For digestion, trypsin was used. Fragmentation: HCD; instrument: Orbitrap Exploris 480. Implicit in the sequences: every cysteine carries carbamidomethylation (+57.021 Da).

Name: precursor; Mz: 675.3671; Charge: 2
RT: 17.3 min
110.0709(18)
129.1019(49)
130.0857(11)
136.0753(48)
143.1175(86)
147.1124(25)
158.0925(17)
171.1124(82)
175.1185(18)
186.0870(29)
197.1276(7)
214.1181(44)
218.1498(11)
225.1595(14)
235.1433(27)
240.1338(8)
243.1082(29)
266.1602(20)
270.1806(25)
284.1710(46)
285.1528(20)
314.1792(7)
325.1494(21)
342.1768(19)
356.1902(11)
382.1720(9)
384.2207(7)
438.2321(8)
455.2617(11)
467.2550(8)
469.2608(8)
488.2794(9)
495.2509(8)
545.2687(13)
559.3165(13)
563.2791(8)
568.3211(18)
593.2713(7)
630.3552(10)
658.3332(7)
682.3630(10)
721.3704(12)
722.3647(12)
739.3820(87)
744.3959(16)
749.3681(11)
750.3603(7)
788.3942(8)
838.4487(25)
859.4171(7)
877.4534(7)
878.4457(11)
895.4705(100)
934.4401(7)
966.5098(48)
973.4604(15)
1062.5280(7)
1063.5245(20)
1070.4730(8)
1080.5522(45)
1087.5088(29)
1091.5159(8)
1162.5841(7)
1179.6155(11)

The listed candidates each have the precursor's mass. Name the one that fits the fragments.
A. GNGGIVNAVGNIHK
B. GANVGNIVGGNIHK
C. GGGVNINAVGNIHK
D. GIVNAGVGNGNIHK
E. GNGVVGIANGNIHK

D. Tally of matched b and y ions: 3 for A, 5 for B, 3 for C, 14 for D and 4 for E.

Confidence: confident, 99%
Peak identities:
- H immonium, 110.0709
- y1-H2O, 129.1019
- y1-NH3, 130.0857
- a2, 143.1175
- y1, 147.1124
- int(NA-CO), 158.0925
- b2, 171.1124
- int(NA), 186.0870
- int(VN), 214.1181
- int(NAG), 243.1082
- y2-H2O, 266.1602
- b3, 270.1806
- y2, 284.1710
- int(VNA), 285.1528
- int(VNAG), 342.1768
- b4, 384.2207
- b5-NH3, 438.2321
- b5, 455.2617
- b6-NH3, 495.2509
- y5, 568.3211
- y6, 682.3630
- y7, 739.3820
- y8, 838.4487
- y9-NH3, 878.4457
- y9, 895.4705
- y10, 966.5098
- y11-NH3, 1063.5245
- y11, 1080.5522
- y12-NH3, 1162.5841
- y12, 1179.6155